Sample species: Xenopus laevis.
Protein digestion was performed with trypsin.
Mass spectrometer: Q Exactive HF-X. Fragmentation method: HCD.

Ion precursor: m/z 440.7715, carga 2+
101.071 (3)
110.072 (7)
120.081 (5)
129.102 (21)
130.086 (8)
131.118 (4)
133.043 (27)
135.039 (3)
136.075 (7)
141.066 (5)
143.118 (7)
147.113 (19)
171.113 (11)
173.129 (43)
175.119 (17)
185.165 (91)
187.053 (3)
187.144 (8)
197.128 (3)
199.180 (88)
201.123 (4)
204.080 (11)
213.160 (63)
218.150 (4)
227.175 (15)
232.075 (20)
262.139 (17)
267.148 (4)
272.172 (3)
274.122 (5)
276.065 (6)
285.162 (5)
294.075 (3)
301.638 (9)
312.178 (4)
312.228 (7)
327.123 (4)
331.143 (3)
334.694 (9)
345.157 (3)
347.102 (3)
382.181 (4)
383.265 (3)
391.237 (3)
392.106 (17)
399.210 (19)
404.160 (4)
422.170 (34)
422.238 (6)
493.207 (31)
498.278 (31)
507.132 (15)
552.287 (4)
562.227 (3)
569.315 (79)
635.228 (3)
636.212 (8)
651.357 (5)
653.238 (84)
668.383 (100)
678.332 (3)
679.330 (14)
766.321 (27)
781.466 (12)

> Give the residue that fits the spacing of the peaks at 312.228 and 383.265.
The gap amounts to 71.037; the matching residue is alanine (A) at residue mass 71.037.

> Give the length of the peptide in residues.
Residue count: 8.

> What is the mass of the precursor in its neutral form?
M = (m/z − 1.00728) × 2 = 879.528 Da.

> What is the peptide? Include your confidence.
* VLVAVSHR, 0.99

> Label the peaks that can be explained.
imm. H (110.072), VA-CO internal (143.118), VA internal (171.113), y1+ (175.119), a2+ (185.165), b2+ (213.160), y5++ (285.162), y2+ (312.178), b3+ (312.228), y6++ (334.694), y3-NH3+ (382.181), b4+ (383.265), y7++ (391.237), y3+ (399.210), y4+ (498.278), y5-NH3+ (552.287), y5+ (569.315), y6-NH3+ (651.357), y6+ (668.383), y7+ (781.466)

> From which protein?
Extracellular matrix protein 1 (XELAEV_18042732mg, A0A974H6E2), residues 442 to 449.

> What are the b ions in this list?
b2, b3 and b4.

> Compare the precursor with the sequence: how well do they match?
The calculated m/z comes out at 440.7718, for an error of -0.7 ppm.